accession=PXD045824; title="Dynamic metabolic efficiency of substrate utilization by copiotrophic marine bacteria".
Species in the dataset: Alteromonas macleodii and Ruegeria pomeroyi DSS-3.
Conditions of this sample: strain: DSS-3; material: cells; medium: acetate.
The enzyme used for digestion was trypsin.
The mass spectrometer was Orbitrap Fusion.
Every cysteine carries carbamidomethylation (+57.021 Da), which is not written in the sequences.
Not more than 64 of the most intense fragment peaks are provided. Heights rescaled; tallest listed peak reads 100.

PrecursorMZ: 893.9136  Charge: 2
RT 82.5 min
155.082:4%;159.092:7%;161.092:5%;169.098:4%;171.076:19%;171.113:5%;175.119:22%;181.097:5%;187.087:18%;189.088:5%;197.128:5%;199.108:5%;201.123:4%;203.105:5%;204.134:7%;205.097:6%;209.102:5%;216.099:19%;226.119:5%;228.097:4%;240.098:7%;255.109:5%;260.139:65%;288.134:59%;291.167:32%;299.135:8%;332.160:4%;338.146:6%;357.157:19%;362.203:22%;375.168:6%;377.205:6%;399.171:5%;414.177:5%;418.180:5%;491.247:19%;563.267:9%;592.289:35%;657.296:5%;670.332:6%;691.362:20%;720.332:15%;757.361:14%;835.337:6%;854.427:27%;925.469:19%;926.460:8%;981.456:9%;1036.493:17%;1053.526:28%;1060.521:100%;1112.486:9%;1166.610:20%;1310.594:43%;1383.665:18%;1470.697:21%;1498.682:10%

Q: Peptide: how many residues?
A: 17 residues long.

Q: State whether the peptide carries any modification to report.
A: No modification to report.

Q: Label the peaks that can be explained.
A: 161.092 [a2], 171.076 [b2-H2O], 189.088 [b2], 204.134 [y2], 216.099 [internal ASG], 291.167 [y3], 299.135 [b3-H2O], 362.203 [y4], 418.180 [internal SGCI], 491.247 [y5], 592.289 [y6], 691.362 [y7], 854.427 [y8], 925.469 [y9], 1036.493 [y10-NH3], 1053.526 [y10], 1166.610 [y11], 1383.665 [y13], 1470.697 [y14]

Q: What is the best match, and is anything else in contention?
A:
#1 TSQSGCIQAYVTEASGK | 0.99
Likely also present: TWSTPTMSPYAADTEK, 2+, precursor 893.40. Ions: 288.134 [b2], 375.168 [b3], 377.205 [y3], 563.267 [y5], 981.456 [y9], 1310.594 [y12], 1498.682 [y14]